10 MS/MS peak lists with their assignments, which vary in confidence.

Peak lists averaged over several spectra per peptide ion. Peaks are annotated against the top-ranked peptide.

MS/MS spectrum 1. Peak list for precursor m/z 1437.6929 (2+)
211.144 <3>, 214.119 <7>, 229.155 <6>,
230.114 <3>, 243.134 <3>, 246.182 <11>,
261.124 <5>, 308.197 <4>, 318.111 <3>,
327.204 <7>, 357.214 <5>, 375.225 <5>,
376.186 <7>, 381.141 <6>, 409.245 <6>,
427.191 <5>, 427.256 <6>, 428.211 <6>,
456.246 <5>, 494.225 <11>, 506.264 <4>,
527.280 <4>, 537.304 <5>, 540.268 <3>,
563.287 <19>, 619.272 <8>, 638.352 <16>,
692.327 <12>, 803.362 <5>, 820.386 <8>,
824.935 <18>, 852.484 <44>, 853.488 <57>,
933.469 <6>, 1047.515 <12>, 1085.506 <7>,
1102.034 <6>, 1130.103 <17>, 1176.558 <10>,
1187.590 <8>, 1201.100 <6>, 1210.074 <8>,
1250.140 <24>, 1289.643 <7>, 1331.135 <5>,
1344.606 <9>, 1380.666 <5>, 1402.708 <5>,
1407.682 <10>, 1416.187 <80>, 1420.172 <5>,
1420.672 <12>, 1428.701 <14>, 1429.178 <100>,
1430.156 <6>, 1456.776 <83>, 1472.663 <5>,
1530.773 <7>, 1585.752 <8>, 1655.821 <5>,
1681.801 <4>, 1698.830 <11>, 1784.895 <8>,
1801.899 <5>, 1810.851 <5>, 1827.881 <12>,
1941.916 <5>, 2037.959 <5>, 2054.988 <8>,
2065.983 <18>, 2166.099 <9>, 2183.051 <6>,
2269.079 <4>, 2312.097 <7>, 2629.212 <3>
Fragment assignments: 214.119: b2, 229.155: y2-NH3, 243.134: int IE, 246.182: y2, 318.111: int EGM, 327.204: b3, 357.214: y3-H2O, 375.225: y3, 428.211: int LQEG, 456.246: b4, 506.264: y4, 563.287: y5, 692.327: y6, 803.362: y7-NH3, 820.386: y7, 933.469: y8, 1047.515: y9, 1102.034: y19^2, 1176.558: y10, 1210.074: y21^2, 1289.643: y11, 1331.135: y23^2, 1344.606: b12, 1380.666: y24^2, 1402.708: y12, 1428.701: parent-H2O^2, 1429.178: parent-NH3^2, 1472.663: b13, 1530.773: y13, 1585.752: b14, 1681.801: b15-NH3, 1698.830: b15, 1784.895: y15-NH3, 1801.899: y15, 1810.851: b16-NH3, 1827.881: b16, 1941.916: b17, 2037.959: b18-NH3, 2054.988: b18, 2183.051: b19, 2312.097: b20, 2629.212: b23
Possible peptides:
1. [Carbamyl]-AVIESENSAERDQLLENLQEGMEVK	99%
Calculated mass: 2873.3713 Da
Source protein: Small ribosomal subunit protein bS1 (rpsA, P0AG67)
Order not shown by the fragments: S5-E6, N7-E10, R11-D12, V24-K25

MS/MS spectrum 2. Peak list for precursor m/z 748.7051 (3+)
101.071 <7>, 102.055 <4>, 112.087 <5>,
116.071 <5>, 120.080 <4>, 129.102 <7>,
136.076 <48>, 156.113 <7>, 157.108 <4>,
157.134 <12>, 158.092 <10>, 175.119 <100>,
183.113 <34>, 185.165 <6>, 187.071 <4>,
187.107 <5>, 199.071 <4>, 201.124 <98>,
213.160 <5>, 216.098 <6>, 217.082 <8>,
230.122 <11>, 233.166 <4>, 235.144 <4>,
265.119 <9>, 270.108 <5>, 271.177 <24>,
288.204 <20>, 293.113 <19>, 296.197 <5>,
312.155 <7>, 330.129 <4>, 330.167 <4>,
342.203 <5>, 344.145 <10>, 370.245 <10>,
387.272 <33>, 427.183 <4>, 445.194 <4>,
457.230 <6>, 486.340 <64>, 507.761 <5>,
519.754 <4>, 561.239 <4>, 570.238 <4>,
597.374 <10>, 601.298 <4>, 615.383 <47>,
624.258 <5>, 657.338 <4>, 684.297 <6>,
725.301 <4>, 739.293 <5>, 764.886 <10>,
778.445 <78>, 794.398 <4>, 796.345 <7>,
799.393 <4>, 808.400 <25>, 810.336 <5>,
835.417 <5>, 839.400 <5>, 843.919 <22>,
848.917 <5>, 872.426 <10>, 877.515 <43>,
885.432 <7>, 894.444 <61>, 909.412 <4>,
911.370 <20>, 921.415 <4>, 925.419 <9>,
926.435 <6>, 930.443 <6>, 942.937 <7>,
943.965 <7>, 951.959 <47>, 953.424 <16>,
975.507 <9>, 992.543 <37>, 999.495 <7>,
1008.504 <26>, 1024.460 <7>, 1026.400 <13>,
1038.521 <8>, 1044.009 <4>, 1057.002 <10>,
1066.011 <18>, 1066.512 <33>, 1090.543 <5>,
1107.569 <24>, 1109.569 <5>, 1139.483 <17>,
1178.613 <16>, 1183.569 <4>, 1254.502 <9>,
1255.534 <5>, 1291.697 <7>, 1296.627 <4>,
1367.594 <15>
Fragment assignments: 101.071: imm Q, 102.055: imm E, 112.087: imm R-NH3, 136.076: imm Y, 157.108: y1-H2O, 158.092: y1-NH3, 175.119: y1, 185.165: int VL-CO, 187.071: int AD, 199.071: int DT-H2O, 201.124: a2, 213.160: int VL, 216.098: int SQ, 217.082: int DT, 265.119: int YE-CO, 271.177: y2-NH3, 288.204: y2, 293.113: int YE, 312.155: int LDT-H2O, 330.167: int LDT, 342.203: b3, 344.145: int DLD, 370.245: y3-NH3, 387.272: y3, 445.194: int DLDT, 457.230: b4, 486.340: y4, 507.761: y8^2, 597.374: y5-H2O, 615.383: y5, 657.338: y11^2, 764.886: y13^2, 778.445: y6, 799.393: y14-H2O^2, 808.400: y14^2, 843.919: y15^2, 877.515: y7, 885.432: y16-H2O^2, 894.444: y16^2, 951.959: y17^2, 999.495: y18-H2O^2, 1008.504: y18^2, 1057.002: y19-H2O^2, 1066.011: y19^2, 1066.512: y19^2+i, 1183.569: y10-NH3, 1367.594: b13
Possible peptides:
1. LDLDTASSQLADDVYEVVLR and a sodium ion in place of a proton (+21.982 Da), position not fixed by the fragments	99%
Source protein: Protein-export protein SecB (secB, P0AG86)

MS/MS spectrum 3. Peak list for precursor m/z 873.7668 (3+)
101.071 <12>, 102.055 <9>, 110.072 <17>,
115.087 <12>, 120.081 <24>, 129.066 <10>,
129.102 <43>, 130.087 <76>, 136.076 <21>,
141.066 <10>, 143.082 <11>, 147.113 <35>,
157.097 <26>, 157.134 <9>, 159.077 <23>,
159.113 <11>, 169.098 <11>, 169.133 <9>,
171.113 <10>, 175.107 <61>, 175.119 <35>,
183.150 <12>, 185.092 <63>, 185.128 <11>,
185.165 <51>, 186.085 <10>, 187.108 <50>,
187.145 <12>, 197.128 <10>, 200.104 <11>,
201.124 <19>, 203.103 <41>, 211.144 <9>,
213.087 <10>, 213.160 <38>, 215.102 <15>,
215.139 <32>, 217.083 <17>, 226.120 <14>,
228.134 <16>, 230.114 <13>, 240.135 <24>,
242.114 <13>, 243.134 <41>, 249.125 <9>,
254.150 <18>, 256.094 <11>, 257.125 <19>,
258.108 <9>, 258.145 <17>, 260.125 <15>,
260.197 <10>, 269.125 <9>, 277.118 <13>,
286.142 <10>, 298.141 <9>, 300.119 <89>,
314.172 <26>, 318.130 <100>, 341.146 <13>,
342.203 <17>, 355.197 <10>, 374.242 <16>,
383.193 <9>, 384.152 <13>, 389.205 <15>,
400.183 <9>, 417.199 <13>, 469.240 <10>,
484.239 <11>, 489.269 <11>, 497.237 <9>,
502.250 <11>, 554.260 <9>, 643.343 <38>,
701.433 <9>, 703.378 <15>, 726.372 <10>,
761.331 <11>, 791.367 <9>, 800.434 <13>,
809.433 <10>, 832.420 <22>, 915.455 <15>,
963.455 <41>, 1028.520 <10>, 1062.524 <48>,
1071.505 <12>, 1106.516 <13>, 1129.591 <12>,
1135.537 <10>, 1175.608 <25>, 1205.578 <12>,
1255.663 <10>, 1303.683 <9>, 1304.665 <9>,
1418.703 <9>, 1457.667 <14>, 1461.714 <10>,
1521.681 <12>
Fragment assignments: 102.055: imm E, 120.081: imm F, 175.119: y1, 185.165: a2, 213.160: b2, 342.203: b3, 389.205: y7^2, 489.269: b4, 800.434: y8-CH4SO, 915.455: y9-CH4SO, 1129.591: y11-CH4SO
Possible peptides:
1. IVEFIEKPDEPQ[Deamidated]TLDSDLM[Oxidation]AVGR	25%
2. IVEFIEKP[Oxidation]DEPQ[Deamidated]TLDSDLMAVGR	20%
3. IVEFIEKPDEP[Oxidation]Q[Deamidated]TLDSDLMAVGR	15%
4. something else	40%
The peaks do not settle the modification site.

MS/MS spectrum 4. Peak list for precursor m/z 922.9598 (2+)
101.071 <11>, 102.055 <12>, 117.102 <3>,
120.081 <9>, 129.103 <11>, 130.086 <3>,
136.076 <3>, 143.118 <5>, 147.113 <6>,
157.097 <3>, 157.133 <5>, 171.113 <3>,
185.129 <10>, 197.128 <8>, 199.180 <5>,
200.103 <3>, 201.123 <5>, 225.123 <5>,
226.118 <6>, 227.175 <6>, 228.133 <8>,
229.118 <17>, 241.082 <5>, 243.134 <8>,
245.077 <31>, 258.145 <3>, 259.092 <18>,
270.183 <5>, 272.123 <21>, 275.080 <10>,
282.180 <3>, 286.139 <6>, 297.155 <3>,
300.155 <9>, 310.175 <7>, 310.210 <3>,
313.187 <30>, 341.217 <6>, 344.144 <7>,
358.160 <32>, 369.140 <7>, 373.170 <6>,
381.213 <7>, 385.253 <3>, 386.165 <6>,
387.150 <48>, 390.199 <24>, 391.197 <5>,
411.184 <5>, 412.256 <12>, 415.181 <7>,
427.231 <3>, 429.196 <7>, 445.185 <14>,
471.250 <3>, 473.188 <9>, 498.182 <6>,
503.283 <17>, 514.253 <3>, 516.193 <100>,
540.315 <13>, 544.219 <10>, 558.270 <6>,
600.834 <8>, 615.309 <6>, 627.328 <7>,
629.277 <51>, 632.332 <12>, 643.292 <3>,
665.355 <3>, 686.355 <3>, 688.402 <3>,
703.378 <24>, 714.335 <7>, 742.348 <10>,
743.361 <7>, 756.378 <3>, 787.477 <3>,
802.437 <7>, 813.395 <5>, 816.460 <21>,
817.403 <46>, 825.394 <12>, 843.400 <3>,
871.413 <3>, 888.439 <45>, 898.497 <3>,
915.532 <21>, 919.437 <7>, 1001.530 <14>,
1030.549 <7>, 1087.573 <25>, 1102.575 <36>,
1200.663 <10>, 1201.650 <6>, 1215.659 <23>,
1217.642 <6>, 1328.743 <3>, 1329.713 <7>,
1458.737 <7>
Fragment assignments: 101.071: imm Q, 102.055: imm E, 129.103: y1-H2O, 130.086: y1-NH3, 147.113: y1, 201.123: a2, 229.118: b2, 258.145: y2-H2O, 344.144: b3, 373.170: y3-NH3, 386.165: int AGQE, 390.199: y3, 391.197: y3+i, 503.283: y4, 632.332: y5, 817.403: y7, 871.413: y8-NH3, 888.439: y8, 1001.530: y9, 1102.575: y10, 1215.659: y11, 1328.743: y12
Possible peptides:
1. DLDE[Carboxy]IITIAGQELNEK	99%
Calculated mass: 1843.9051 Da
Source protein: Pantothenate synthetase (panC, P31663)
Order not shown by the fragments: D1-L2, G10-Q11, N14-E15

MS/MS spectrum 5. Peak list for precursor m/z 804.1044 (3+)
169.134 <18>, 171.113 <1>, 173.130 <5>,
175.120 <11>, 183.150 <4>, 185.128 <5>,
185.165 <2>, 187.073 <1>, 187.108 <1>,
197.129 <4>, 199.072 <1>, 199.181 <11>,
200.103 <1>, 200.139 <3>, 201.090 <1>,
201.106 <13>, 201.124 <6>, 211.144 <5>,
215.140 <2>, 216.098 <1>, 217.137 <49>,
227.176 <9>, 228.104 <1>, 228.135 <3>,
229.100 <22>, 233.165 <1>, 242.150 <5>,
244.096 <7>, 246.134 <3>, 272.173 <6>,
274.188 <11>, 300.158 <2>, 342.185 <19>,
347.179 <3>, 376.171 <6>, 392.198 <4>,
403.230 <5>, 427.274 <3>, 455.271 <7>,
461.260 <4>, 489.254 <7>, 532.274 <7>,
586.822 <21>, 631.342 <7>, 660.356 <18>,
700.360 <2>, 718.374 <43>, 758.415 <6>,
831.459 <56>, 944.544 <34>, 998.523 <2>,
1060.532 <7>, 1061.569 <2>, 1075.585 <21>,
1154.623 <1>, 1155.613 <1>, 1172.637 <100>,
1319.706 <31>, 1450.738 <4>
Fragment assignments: 173.130: int IS-CO, 175.120: y1, 187.108: int SV, 199.181: int II-CO, 201.106: int PM-CO, 201.124: int IS, 227.176: int II, 229.100: int PM, 274.188: y2, 342.185: int PMI, 376.171: int FPM, 403.230: y3, 455.271: int PMII, 489.254: int FPMI, 532.274: y4, 586.822: y10^2, 631.342: y5, 660.356: y11^2, 700.360: y6-H2O, 718.374: y6, 1075.585: y9, 1154.623: y10-H2O, 1155.613: y10-NH3, 1172.637: y10, 1319.706: y11
Possible peptides:
1. ASAFGKLRIM[Oxidation]FPMIISVEEVR	99%
Calculated mass: 2409.2912 Da
Source protein: Phosphoenolpyruvate-protein phosphotransferase (ptsI, P08839)
Order not shown by the fragments: A1-M10, M13-I15

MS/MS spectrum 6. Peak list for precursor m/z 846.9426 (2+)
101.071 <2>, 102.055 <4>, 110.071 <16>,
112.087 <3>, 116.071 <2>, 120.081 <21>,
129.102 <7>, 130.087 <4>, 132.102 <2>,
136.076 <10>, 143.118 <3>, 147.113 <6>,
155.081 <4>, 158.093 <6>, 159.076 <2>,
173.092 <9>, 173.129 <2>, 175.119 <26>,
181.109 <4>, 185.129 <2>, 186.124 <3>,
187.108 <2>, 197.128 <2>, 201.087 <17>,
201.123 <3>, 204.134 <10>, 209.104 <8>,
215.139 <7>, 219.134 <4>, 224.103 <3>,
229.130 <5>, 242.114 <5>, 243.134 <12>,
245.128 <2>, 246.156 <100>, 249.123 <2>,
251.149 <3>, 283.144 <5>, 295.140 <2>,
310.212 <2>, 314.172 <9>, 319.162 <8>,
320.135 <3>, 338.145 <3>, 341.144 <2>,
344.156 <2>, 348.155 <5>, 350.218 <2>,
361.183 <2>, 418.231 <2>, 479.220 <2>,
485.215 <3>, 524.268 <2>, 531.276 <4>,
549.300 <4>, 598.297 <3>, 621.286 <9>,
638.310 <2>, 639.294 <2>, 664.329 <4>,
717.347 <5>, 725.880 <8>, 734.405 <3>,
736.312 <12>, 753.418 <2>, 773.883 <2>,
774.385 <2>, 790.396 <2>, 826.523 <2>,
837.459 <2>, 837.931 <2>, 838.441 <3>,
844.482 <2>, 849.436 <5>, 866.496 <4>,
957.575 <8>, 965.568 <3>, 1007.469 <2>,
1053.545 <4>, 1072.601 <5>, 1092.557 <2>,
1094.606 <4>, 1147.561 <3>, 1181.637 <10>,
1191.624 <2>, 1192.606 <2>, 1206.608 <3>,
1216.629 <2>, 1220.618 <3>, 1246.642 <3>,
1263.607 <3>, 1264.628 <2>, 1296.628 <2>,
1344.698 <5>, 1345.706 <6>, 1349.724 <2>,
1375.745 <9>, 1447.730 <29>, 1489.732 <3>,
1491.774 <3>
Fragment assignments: 102.055: imm E, 112.087: imm R-NH3, 158.093: y1-NH3, 159.076: int AS, 173.092: int EA-CO, 173.129: int SL-CO, 175.119: y1, 185.129: int LA, 201.087: int EA, 201.123: int SL, 215.139: a2, 229.130: y2-NH3, 243.134: b2, 246.156: y2, 314.172: b3, 344.156: y3-NH3, 361.183: y3, 621.286: b6, 725.880: y14^2, 736.312: b7, 790.396: y15^2, 837.931: parent-H2O^2, 838.441: parent-H2O^2+i, 844.482: y8, 957.575: y9, 1007.469: b10, 1072.601: y10, 1447.730: b14
Possible peptides:
1. IEAVADDLASLVLDAR and a sodium ion in place of a proton (+21.982 Da), position not fixed by the fragments	99%
Source protein: Protein FdhE (fdhE, P13024)

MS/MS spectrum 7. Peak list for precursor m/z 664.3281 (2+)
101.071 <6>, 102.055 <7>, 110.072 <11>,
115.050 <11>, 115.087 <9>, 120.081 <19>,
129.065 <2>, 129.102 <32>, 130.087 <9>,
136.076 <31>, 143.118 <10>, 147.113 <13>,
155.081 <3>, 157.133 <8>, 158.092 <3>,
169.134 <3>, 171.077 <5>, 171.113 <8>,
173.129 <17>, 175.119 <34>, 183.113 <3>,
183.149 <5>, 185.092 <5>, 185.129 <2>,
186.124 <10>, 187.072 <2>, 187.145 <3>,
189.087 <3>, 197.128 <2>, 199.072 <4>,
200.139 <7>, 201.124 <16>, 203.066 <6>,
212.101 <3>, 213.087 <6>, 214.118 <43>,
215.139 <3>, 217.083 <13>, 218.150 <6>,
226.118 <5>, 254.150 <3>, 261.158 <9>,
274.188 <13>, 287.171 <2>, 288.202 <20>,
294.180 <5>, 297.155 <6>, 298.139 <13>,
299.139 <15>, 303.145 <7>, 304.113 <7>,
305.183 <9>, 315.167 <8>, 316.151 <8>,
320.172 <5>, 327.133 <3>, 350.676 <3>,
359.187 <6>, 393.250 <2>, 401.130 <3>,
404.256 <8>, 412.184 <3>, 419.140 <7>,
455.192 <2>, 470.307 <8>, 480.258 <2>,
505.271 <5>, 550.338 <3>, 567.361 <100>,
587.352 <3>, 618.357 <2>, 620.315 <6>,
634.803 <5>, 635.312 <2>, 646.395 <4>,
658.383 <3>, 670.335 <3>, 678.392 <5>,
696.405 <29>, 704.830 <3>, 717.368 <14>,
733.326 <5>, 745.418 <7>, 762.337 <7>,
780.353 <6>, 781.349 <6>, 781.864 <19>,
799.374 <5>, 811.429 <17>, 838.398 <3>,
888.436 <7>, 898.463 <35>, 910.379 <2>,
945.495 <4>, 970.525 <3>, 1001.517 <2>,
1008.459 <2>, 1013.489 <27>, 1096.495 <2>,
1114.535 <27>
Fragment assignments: 102.055: imm E, 115.050: b1, 158.092: y1-NH3, 169.134: int PV-CO, 173.129: int VT-CO, 175.119: y1, 183.113: int VT-H2O, 186.124: a2, 189.087: int TD-CO, 197.128: int PV, 199.072: int TD-H2O, 201.124: int VT, 203.066: int DS, 214.118: b2, 217.083: int TD, 274.188: y2, 287.171: a3, 294.180: int PPV, 297.155: b3-H2O, 298.139: int VTD-H2O, 304.113: int TDS, 315.167: b3, 316.151: int VTD, 393.250: int PPVV, 412.184: b4-H2O, 419.140: int TDSD, 470.307: y4, 550.338: y5-NH3, 567.361: y5, 678.392: y6-H2O, 696.405: y6, 811.429: y7, 898.463: y8, 1013.489: y9, 1114.535: y10
Possible peptides:
1. [Carbamyl]-AVTDSDEPPVVR	99%
Calculated mass: 1326.6416 Da
Source protein: Tryptophan--tRNA ligase (trpS, P00954)
Order not shown by the fragments: P9-V10

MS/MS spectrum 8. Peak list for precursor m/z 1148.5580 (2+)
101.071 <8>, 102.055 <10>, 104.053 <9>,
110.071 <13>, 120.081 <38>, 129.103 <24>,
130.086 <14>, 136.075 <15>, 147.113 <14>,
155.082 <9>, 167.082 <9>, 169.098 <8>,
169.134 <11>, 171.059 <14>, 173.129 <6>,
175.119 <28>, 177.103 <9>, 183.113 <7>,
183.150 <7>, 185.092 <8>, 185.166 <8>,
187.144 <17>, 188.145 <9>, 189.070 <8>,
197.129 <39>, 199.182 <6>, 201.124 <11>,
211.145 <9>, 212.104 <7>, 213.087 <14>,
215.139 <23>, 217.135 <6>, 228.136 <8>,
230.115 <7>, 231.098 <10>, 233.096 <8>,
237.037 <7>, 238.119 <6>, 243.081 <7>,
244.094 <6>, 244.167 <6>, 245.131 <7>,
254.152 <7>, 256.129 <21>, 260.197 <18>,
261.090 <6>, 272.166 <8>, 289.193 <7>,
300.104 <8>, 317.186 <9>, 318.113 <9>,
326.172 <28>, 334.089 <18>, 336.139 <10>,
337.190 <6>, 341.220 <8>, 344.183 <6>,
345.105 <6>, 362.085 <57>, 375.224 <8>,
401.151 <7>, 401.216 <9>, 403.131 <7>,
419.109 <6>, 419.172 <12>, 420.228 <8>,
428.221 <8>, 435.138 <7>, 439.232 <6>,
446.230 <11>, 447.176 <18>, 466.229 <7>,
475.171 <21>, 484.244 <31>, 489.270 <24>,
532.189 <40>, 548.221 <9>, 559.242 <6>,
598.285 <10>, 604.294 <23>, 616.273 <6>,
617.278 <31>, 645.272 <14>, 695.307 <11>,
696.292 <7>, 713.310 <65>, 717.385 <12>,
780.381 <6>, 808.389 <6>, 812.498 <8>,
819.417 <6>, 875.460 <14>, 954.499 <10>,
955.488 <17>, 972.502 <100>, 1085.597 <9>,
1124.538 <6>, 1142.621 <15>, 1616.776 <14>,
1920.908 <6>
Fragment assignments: 102.055: imm E, 104.053: imm M, 120.081: imm F, 129.103: y1-H2O, 130.086: y1-NH3, 147.113: y1, 187.144: a2, 197.129: b2-H2O, 215.139: b2, 238.119: int PGT-H2O, 254.152: int GTI-H2O, 256.129: int PGT, 260.197: y2, 272.166: int GTI, 300.104: int EMG-H2O, 318.113: int EMG, 326.172: b3-H2O, 336.139: int MGF, 344.183: b3, 345.105: int DND, 375.224: y3, 484.244: int PGTID, 489.270: y4, 598.285: int PGTIDN, 604.294: y5, 717.385: y6, 875.460: y8, 954.499: y9-H2O, 955.488: y9-NH3, 972.502: y9, 1085.597: y10, 1142.621: y11
Possible peptides:
1. LTEMGFPC[Hex]IGLPGTIDNDIK	99%
Calculated mass: 2295.1014 Da
Source protein: ATP-dependent 6-phosphofructokinase isozyme 1 (pfkA, P0A796)
Order not shown by the fragments: L1-T2, M4-I9, G13-T14

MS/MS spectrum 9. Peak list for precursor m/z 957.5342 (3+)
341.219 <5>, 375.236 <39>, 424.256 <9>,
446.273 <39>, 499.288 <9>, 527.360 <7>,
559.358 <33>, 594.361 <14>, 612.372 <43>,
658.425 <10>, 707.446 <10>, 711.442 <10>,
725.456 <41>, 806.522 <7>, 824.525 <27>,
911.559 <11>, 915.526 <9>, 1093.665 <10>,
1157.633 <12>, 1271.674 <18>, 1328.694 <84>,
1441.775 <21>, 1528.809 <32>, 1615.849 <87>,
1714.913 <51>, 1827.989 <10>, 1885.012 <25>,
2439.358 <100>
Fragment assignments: 341.219: int GLGI, 375.236: y3, 446.273: y4, 559.358: y5, 658.425: y6, 915.526: y8, 1157.633: y10, 1271.674: y11, 1328.694: y12, 1441.775: y13, 1528.809: y14, 1615.849: y15, 1714.913: y16, 1885.012: y18, 2439.358: y24
Possible peptides:
1. M[Oxidation]KRAVITGLGIVSSIGNNQQEVLASLR	99%
Calculated mass: 2869.5808 Da
Source protein: 3-oxoacyl-[acyl-carrier-protein] synthase 1 (fabB, P0A953)
Order not shown by the fragments: M1-R3, A4-L9, G10-I11, N18-Q19, Q20-E21, S25-R27

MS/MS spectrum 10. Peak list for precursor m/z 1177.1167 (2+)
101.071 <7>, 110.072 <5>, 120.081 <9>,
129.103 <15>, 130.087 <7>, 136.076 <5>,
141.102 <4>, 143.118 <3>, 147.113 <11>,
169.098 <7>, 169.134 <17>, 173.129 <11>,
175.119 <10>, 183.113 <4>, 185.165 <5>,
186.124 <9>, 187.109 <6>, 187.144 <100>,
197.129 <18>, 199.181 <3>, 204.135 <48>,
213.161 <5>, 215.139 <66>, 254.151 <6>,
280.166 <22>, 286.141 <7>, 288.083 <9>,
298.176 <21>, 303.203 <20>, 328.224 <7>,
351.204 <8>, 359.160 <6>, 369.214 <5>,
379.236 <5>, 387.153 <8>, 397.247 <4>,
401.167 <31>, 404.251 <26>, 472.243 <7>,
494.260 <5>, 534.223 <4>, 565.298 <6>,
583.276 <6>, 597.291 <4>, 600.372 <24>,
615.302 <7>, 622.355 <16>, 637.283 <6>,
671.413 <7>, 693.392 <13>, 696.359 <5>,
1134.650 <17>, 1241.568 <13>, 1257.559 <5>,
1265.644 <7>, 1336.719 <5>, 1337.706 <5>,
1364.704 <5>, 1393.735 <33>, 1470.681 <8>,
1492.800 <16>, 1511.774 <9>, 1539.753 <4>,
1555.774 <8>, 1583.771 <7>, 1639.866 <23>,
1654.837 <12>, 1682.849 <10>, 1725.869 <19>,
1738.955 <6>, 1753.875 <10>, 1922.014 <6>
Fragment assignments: 101.071: imm Q, 120.081: imm F, 129.103: y1-H2O, 130.087: y1-NH3, 141.102: int AP-CO, 147.113: y1, 169.098: int AP, 185.165: int LV-CO, 186.124: y2-H2O, 187.109: y2-NH3, 187.144: a2, 197.129: b2-H2O, 204.135: y2, 213.161: int LV, 215.139: b2, 280.166: int PVT-H2O, 286.141: int IGD, 288.083: int GDD, 298.176: int PVT, 303.203: y3, 328.224: b3, 369.214: int APVT, 387.153: int GDDV, 397.247: int PVTV, 401.167: int IGDD, 404.251: y4, 597.291: b6-H2O, 600.372: y6, 615.302: b6, 671.413: y7, 696.359: b7-H2O, 1241.568: b12, 1336.719: y13, 1337.706: y13+i, 1393.735: y14, 1470.681: b14, 1492.800: y15, 1555.774: a15, 1583.771: b15, 1639.866: y16, 1654.837: a16, 1682.849: b16, 1725.869: a17, 1738.955: y17, 1753.875: b17
Possible peptides:
1. TIIGDDVFVGSDTQLVAPVTVGK with a sodium ion in place of a proton (+21.982 Da); the site is not settled	99%
Source protein: Bifunctional protein GlmU (glmU, P0ACC7)

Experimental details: The sample was sourced from Escherichia coli. Fragmented using HCD.